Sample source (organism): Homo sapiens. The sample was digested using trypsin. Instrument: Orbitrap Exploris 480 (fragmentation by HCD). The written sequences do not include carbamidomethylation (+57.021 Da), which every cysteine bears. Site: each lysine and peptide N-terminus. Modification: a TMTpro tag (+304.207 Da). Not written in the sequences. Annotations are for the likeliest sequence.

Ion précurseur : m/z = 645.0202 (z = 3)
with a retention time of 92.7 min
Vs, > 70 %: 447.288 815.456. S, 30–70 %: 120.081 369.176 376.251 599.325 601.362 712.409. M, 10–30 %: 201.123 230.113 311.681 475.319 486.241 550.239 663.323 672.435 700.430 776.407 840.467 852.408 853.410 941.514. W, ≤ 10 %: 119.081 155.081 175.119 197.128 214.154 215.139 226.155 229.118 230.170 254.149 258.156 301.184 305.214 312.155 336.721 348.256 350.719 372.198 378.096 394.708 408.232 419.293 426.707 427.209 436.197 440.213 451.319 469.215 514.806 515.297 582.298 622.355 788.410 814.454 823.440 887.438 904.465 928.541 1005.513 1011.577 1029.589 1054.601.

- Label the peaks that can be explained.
  internal-PG = 155.08, y1 = 175.12, internal-LT-H2O = 197.13, internal-DL-CO = 201.12, internal-LT = 215.14, internal-DL = 229.12, internal-TQ = 230.11, internal-PGV = 254.15, y2-CH4SO = 258.16, whole tag = 305.21, a1 = 348.26, internal-PGVD = 369.18, y3-CH4SO = 372.20, b1 = 376.25, a2 = 419.29, y3 = 436.20, b2 = 447.29, y4-CH4SO = 486.24, y4 = 550.24, y5-CH4SO = 599.33, b4 = 601.36, y5 = 663.32, a5 = 672.44, b5 = 700.43, y6-CH4SO = 712.41, y6 = 776.41, b6 = 815.46, y7-CH4SO = 840.47, y7-NH3 = 887.44, y7 = 904.47, b7 = 928.54, y8-CH4SO = 941.51, y8 = 1005.51, b8-H2O = 1011.58, b8 = 1029.59, y9-CH4SO = 1054.60

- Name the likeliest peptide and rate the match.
  AAPGVDLTQLLNNM[Oxidation]R
Posterior probability: 99%

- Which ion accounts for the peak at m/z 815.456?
  The peak at m/z 815.456 is assigned to b6, which represents the first 6 residues (AAPGVD), charge 1+.